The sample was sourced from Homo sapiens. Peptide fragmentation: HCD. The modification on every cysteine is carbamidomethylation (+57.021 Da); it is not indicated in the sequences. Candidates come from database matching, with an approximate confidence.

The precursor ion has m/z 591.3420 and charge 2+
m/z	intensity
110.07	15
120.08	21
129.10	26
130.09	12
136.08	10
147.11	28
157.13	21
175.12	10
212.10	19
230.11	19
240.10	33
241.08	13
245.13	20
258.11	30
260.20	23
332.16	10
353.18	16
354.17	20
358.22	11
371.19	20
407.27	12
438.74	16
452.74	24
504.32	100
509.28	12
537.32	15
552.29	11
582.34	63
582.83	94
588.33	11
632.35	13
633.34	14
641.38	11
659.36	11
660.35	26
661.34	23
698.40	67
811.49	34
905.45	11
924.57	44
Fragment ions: imm H 110.07 | imm F 120.08 | y1-H2O+ 129.10 | y1-NH3+ 130.09 | y1+ 147.11 | a2+ 230.11 | b2-H2O+ 240.10 | b2-NH3+ 241.08 | internal-PF 245.13 | b2+ 258.11 | y2+ 260.20 | b3-H2O+ 353.18 | b3-NH3+ 354.17 | internal-PFL 358.22 | b3+ 371.19 | y3+ 407.27 | b8-H2O++ 452.74 | y4+ 504.32 | b9-H2O++ 509.28 | precursor-H2O++ 582.34 | precursor-NH3++ 582.83 | y5+ 641.38 | b6-H2O+ 660.35 | b6-NH3+ 661.34 | y6+ 698.40 | y7+ 811.49 | y8+ 924.57
Best hit: QELLGHPFLK
Reliability: 99%
PTMs: none
Bonds covered: 8 of 9
Protein match: Serine/threonine-protein kinase PAK 5 (PAK5, Q9P286)